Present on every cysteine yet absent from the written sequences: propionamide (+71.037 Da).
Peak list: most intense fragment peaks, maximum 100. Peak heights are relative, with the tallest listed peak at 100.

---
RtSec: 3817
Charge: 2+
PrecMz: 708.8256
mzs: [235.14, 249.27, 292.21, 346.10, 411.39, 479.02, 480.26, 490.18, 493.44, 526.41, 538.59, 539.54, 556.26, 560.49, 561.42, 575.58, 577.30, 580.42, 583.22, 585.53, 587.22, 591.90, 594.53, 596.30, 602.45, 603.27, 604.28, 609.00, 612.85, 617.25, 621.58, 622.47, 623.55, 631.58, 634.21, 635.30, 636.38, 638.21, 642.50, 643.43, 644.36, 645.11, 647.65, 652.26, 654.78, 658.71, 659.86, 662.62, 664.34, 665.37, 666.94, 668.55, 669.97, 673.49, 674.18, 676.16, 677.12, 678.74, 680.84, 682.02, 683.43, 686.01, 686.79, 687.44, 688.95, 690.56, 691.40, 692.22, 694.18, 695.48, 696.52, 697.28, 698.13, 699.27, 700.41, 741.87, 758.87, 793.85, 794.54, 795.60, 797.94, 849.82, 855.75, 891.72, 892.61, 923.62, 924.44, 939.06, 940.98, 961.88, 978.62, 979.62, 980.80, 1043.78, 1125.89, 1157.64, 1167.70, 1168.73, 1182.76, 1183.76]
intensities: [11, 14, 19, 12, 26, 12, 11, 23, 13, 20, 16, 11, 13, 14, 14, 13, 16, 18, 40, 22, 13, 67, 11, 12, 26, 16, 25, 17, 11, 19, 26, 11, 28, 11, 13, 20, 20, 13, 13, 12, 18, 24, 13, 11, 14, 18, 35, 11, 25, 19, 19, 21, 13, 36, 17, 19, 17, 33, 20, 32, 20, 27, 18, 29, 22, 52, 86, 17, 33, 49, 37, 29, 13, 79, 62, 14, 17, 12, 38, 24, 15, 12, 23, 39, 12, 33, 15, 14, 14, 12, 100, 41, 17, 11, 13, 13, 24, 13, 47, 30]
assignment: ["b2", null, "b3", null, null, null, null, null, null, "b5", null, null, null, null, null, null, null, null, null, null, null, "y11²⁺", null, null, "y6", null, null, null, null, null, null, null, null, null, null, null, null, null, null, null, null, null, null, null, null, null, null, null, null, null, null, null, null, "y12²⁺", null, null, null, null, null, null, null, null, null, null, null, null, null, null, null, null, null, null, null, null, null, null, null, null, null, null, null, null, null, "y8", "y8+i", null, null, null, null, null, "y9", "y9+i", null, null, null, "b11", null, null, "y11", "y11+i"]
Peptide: AYGFSCDGEGVLK, probability 99%
Modified residues: only the fixed ones | Molecular formula: C62H93N15O21S | Monoisotopic mass: 1415.6391 Da | Error: -1.7 ppm | Matched intensity: 20% | Bonds covered: 7 of 12 | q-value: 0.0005 | From protein: Protein C10 (C12orf57, Q99622) | Residues: 68-80 | Taxon: Homo sapiens | Measured neutral mass: 1415.637 Da

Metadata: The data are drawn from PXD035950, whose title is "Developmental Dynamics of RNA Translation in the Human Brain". Source species: Homo sapiens. Experimental condition: material: neurons. Proteolysis: trypsin. Instrument and fragmentation method: LTQ Orbitrap Velos, CID. The fragment scans are low resolution (about ±0.5 m/z).